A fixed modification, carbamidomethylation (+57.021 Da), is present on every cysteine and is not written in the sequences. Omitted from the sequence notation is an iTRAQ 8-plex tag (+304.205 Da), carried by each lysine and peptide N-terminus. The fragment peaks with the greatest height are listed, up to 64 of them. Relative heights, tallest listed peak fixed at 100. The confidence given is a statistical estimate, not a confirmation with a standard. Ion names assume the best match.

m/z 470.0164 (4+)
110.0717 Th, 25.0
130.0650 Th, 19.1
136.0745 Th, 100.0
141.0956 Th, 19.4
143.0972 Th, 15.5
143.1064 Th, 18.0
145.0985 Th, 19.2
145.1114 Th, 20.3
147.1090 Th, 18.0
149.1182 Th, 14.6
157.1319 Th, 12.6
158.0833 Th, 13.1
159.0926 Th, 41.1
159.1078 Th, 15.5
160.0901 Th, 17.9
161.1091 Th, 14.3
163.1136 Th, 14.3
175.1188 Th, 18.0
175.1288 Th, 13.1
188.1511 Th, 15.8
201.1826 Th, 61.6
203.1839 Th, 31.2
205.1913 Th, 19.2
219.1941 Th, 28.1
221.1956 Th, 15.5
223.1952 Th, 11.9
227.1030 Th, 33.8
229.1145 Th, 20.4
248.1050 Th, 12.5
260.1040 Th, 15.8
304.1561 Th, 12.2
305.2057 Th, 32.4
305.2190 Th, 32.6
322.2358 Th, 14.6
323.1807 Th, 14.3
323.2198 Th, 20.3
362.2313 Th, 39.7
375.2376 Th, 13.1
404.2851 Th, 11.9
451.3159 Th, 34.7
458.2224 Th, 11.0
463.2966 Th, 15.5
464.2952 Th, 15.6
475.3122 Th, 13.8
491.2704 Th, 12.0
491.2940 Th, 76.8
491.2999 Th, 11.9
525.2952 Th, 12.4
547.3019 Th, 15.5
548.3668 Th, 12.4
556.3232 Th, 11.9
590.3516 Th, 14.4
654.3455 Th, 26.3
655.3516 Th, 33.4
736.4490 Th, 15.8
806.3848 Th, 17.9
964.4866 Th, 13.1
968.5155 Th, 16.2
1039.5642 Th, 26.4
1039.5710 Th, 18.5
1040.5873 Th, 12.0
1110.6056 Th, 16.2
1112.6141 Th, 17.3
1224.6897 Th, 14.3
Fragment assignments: y1 +R = 175.1188; y2 +E = 304.1561; y3 +K = 736.4490; y6 +TSD = 1039.5710; y7 +A = 1110.6056; b1 +W = 491.2940; b2 +Y = 654.3455; y7-NH3++ = 547.3019; a1 = 463.2966; immonium Y = 136.0745; immonium W = 159.0926
Peptide candidates:
1) WYLATSDKER	good
PTMs: only the fixed ones | Molecular formula: C71[13C]14H133N21[15N]2O24 | Monoisotopic mass: 1876.0304 Da | Share of listed intensity explained: 26% | Cleavages seen: 7 of 9 | Residues the ladder does not order: T5-D7

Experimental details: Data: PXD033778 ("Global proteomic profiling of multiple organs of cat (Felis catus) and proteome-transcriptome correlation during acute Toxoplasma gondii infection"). organism=Felis catus. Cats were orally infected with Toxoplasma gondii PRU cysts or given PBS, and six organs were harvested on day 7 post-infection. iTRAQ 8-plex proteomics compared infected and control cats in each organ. Recorded for this sample: time: 7 days post-infection. The peptides result from digestion with trypsin. Instrument = TripleTOF 5600.